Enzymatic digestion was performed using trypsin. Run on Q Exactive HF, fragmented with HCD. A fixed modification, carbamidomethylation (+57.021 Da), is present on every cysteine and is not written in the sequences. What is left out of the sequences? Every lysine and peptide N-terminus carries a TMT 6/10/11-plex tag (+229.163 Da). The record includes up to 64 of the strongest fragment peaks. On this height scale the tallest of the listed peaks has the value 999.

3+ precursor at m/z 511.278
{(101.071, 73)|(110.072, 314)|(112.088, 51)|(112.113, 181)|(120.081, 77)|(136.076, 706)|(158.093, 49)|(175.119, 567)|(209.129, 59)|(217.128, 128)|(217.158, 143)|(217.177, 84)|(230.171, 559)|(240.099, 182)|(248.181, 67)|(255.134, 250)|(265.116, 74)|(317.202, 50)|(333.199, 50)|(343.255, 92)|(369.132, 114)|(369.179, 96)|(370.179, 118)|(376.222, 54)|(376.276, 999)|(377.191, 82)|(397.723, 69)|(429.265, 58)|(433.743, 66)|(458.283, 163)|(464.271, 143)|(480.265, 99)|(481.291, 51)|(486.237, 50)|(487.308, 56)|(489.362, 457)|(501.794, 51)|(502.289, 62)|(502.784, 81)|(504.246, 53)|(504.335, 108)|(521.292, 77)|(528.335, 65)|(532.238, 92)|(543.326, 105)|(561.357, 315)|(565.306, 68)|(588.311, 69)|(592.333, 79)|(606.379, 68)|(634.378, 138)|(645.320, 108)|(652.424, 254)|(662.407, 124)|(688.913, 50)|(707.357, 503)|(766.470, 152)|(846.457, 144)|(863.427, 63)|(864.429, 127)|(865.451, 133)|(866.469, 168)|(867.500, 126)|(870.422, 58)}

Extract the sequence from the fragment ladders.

Precursor (3+) at m/z 511.278: neutral mass 1530.812 Da.

y series, read from the C-terminus, starting from water plus a proton (19.018):
y1 376.276: +357.258 = K(+229.16)
y2 504.335: +128.059 = Q
y3 561.357: +57.022 = G
y4 662.407: +101.050 = T
Gap from the last y ion to MH+: 869.41 = residues left unassigned

b ladder (N-terminus first), start = proton (1.007):
b1 317.202: +316.195 = S with the terminal +229.16
b2 464.271: +147.069 = F
b3 592.333: +128.062 = Q
b4 707.357: +115.024 = D
b5 870.422: +163.065 = Y

The peptide SFQDYTGQK is the match, with a theoretical mass of 1530.808 Da.

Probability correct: 0.99
Peak labels: 101.071 imm. Q; 120.081 imm. F; 136.076 imm. Y; 230.171 intact tag; 317.202 b1+; 376.276 y1+; 464.271 b2+; 487.308 y2-NH3+; 504.335 y2+; 561.357 y3+; 592.333 b3+; 662.407 y4+; 707.357 b4+; 870.422 b5+